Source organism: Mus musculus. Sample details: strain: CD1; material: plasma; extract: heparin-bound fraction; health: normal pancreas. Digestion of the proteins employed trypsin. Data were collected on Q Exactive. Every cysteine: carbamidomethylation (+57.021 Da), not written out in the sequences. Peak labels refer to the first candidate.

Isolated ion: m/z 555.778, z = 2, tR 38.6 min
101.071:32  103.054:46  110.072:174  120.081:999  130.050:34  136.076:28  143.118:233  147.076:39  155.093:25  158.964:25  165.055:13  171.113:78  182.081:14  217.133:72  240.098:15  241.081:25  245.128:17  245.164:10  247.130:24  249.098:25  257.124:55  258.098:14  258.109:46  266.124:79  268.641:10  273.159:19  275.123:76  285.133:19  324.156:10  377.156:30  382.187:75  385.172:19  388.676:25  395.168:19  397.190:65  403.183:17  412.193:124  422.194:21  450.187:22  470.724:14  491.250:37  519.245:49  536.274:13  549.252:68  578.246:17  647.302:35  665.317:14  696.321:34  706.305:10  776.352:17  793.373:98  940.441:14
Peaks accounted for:
mz,ion
147.08,y(1) +Q
412.19,y(3) +HQ
549.25,y(4) +H
696.32,y(5) +F
793.37,y(6) +P
397.19,y(6)++
940.44,y(7) +F
470.72,y(7)++
171.11,b(2) +GL
130.05,y(1)-NH3
257.12,y(2)-H2O
258.11,y(2)-NH3
395.17,y(3)-NH3
776.35,y(6)-NH3
388.68,y(6)-NH3++
143.12,a(2)
217.13,FP-CO internal
245.13,FP internal
247.13,HH-CO internal
266.12,HQ internal
275.12,HH internal
285.13,FH internal
382.19,PFH internal
403.18,HHQ internal
422.19,FHH internal
519.25,PFHH internal
647.30,PFHHQ internal
101.07,Q immonium
110.07,H immonium
120.08,F immonium
ID: GLFPFHHQQ, 99%
Monoisotopic mass: 1109.5407 Da
Bonds covered: 6 of 8
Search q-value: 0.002
Taxon: Mus musculus
Measured neutral mass: 1109.541 Da